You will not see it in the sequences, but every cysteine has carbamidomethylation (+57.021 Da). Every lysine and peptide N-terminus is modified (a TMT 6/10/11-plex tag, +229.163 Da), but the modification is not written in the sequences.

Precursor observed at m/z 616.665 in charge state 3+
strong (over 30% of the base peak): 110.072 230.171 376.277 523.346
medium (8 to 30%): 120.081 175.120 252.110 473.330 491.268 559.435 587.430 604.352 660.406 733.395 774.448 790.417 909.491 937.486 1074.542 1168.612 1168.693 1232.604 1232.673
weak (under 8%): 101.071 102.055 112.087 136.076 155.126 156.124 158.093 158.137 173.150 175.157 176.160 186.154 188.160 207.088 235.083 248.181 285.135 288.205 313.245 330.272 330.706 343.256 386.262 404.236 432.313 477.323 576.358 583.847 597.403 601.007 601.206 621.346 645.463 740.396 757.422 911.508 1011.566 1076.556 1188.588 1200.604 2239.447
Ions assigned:
* 376.277 = y1 +K
* 523.346 = y2 +F
* 660.406 = y3 +H
* 330.706 = y3 2+
* 774.448 = y4 +N
* 911.508 = y5 +H
* 404.236 = b2 +SS
* 491.268 = b3 +S
* 604.352 = b4 +L
* 733.395 = b5 +E
* 790.417 = b6 +G
* 937.486 = b7 +F
* 1074.542 = b8 +H
* 1188.588 = b9 +N
* 757.422 = y4-NH3
* 576.358 = a4
* 909.491 = a7
* 252.110 = int(HN)
* 285.135 = int(FH)
* 102.055 = imm. E
* 110.072 = imm. H
* 120.081 = imm. F
* 230.171 = tag ion
Rank 1: SSSLEGFHNHFK (confidence 0.99)
Calculated mass: 1846.9732 Da
Bond coverage: 10 of 11
Taxon: Homo sapiens
Stretches of unproven order: S1-S2

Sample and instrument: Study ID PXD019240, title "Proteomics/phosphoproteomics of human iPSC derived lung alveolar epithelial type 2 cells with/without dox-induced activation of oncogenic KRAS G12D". Sample species: Homo sapiens. Sample details: strain: iPSC line with NKX2-1 GFP and SFTPC tdTomato reporters; material: iPSC-derived alveolar epithelial type 2 cells; genotype: doxycycline-inducible KRAS G12D in AAVS1; extract: whole proteome; tmt mix: doxycycline vs vehicle. Proteins were subjected to digestion with trypsin. These spectra were measured on Q Exactive HF-X. The software merged each recognised isotope cluster into one peak at charge 1.